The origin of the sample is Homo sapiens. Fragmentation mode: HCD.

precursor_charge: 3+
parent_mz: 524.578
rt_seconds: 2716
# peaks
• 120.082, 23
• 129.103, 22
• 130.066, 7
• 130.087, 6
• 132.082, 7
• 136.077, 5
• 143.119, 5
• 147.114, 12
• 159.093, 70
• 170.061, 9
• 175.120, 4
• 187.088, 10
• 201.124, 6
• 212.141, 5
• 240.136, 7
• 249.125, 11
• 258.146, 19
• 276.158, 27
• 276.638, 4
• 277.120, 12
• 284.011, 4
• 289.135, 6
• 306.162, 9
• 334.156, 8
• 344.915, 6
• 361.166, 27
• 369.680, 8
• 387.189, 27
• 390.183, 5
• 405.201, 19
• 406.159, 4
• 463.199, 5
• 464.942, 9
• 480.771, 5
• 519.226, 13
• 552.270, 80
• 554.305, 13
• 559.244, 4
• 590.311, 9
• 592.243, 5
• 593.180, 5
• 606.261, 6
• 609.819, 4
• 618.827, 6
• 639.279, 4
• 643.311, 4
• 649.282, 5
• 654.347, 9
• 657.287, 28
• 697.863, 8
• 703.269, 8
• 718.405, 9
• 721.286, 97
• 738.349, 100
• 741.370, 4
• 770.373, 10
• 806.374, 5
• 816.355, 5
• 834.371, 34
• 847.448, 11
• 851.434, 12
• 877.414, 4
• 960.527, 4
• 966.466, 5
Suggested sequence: KM(ox)NESDIWFEEK
Confidence: 0.99
Lower-ranked matches: -
Modified residues: oxidation on M2 | Share of listed intensity explained: 79% | Backbone bonds with an ion: 9 of 11 | Protein: Sorting nexin-1 (SNX1, Q13596) | Taxon: Homo sapiens | Order not shown by the fragments: K1-N3
Peak annotations:
y5: 738.349
b6: 721.286
y4: 552.270
immonium W: 159.093
b7: 834.371
b6-CH4SO: 657.287
y5-NH3^2: 361.166
y3-H2O: 387.189
y2: 276.158
immonium F: 120.082
y1-H2O: 129.103
y2-H2O: 258.146
y3: 405.201
b4: 519.226
y1: 147.114
y6: 851.434
int(FE): 277.120
int(FE-CO): 249.125
b7-CH4SO: 770.373
int(WF-CO): 306.162
int(WF): 334.156
b6-H2O: 703.269
y5^2: 369.680
y1-NH3: 130.087
b5: 606.261
b3: 390.183
a7: 806.374
b7-H2O: 816.355
int(WFE): 463.199
y7: 966.466
b2-CH4SO: 212.141
int(WFEE): 592.243
y4^2: 276.638